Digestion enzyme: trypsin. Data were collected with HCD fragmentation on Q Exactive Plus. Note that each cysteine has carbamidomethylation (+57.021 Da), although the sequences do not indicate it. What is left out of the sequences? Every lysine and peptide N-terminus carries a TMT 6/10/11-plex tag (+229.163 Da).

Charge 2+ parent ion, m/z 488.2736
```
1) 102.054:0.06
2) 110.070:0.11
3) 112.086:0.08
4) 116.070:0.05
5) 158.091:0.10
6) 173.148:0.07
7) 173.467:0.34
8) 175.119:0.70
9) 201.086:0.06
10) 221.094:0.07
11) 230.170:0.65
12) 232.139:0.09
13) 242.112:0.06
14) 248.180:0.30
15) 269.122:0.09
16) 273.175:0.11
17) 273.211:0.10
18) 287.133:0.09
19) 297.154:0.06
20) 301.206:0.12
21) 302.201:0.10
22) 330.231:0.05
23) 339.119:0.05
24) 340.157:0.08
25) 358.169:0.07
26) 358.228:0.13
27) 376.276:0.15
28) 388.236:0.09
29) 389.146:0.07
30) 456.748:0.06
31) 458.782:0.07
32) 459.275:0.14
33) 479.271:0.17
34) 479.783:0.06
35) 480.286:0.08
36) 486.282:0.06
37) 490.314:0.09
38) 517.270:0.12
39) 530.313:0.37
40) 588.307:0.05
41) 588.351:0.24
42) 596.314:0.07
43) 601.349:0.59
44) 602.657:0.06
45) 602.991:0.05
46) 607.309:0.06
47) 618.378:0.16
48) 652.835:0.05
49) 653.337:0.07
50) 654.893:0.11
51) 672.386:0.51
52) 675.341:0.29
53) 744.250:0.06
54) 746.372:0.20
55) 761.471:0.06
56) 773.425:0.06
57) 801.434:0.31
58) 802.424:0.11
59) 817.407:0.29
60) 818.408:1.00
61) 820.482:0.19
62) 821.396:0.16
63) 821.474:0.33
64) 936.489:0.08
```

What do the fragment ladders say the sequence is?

The precursor sits at m/z 488.2736 with charge 2+, so the neutral mass is 974.533 Da.

For the y series, read from the C-terminus and start from water plus a proton (19.018):
y1 175.119: +156.101 = R
y(n) 517.270: +342.151 = a gap, not read here
y(n) 588.307: +71.037 = A
y(n) 675.341: +87.034 = S
Beyond the last y ion, up to the whole peptide (MH+): 300.20 = A with the terminal +229.16

b series | from N-terminus | start H+ (1.007):
b1 301.206: +300.199 = A with the terminal +229.16
b2 388.236: +87.030 = S
b3 459.275: +71.039 = A
b4 530.313: +71.038 = A
b5 601.349: +71.036 = A
b6 672.386: +71.037 = A
b7 801.434: +129.048 = E
Difference between MH+ less water and the last b ion: 156.10 = R

The peptide that matches is ASAAAAER, with a calculated mass of 974.535 Da.

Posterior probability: 99%
Matched peaks: y1 at 175.119, intact tag at 230.170, b5 at 601.349, b6 at 672.386, b4 at 530.313, b7 at 801.434, y7 at 675.341, prec-18^2+ at 479.271, b3 at 459.275, b1 at 301.206, y5 at 517.270, y1-17 at 158.091, a1 at 273.211, b2 at 388.236, y2-17 at 287.133, immonium R-17 at 112.086, y3-17 at 358.169, immonium E at 102.054, y6 at 588.307